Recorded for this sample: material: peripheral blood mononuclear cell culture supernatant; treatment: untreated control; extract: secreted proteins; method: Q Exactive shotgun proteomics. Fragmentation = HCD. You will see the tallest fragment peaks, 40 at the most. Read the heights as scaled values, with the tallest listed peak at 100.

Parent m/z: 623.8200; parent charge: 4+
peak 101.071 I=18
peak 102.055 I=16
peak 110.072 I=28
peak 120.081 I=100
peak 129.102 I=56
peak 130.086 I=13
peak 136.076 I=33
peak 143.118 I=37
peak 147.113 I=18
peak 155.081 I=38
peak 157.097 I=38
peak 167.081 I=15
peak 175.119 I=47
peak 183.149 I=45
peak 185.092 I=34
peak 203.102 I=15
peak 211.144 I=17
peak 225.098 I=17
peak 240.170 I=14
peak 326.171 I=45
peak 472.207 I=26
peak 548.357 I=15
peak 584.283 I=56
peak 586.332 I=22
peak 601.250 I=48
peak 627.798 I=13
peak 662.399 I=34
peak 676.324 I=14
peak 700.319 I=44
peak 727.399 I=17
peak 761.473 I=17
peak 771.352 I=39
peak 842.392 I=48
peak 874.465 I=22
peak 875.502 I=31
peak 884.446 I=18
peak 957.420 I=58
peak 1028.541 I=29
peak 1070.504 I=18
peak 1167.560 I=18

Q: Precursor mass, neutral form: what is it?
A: 2491.251 Da, from (m/z − 1.00728) × 4.

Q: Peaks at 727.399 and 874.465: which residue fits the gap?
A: Observed difference: 147.066. Matching residue: phenylalanine (F). Residue mass: 147.068.

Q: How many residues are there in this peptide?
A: It contains 22 residues.

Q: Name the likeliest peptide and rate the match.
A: KLLQDEFPGIPSPLDAAVEC(+57.02)HR
Confidence in the match: 99%

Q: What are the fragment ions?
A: 120.081 imm(F) | 957.420 y8 | 584.283 y10^2 | 842.392 y7 | 601.250 y4 | 175.119 y1 | 183.149 IP-CO internal | 326.171 PLD internal | 700.319 y5 | 771.352 y6 | 155.081 PG internal | 157.097 PS-CO internal | 185.092 PS internal | 1028.541 b9 | 110.072 imm(H) | 472.207 y3 | 874.465 b7 | 101.071 imm(Q) | 1167.560 y10 | 1070.504 y9 | 211.144 IP internal | 727.399 b6 | 102.055 imm(E) | 167.081 PS-H2O internal | 676.324 y12^2 | 627.798 y11^2